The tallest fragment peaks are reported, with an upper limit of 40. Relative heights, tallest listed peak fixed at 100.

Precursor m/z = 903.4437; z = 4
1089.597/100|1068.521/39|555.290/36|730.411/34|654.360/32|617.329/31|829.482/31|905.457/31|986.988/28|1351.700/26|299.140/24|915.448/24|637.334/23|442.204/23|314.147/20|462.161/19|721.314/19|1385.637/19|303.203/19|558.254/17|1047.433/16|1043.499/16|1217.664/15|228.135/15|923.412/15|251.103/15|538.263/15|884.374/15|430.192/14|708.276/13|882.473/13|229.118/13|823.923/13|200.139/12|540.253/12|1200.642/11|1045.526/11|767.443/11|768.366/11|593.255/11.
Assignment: NAQQLVLDYSDNIYYYGEDKQPYVINAEGVK isolated at M+1
Estimated probability: 85%
Not ruled out: -
Molecular formula: C163H241N39O54; Explained intensity: 69%
Assigned peaks:
- y3, 303.203
- y6, 617.329
- y7, 730.411
- y8, 829.482
- y10, 1089.597
- y11, 1217.664
- y15²⁺, 823.923
- y16²⁺, 905.457
- y17²⁺, 986.988
- y18²⁺, 1068.521
- b3, 314.147
- b4, 442.204
- b5, 555.290
- b6, 654.360
- b7, 767.443
- b8, 882.473
- b9, 1045.526
- b5-NH3, 538.263
- b6-NH3, 637.334
- internal NI-CO, 200.139
- internal NI, 228.135
- internal LD, 229.118
- internal YS, 251.103
- internal SDNI, 430.192

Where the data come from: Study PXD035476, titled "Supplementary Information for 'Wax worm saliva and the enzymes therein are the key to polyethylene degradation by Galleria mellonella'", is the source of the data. The sample originates from Galleria mellonella. Sample details: material: saliva; time: larva; medium: beeswax. Proteolysis: trypsin. Recorded on Q Exactive HF.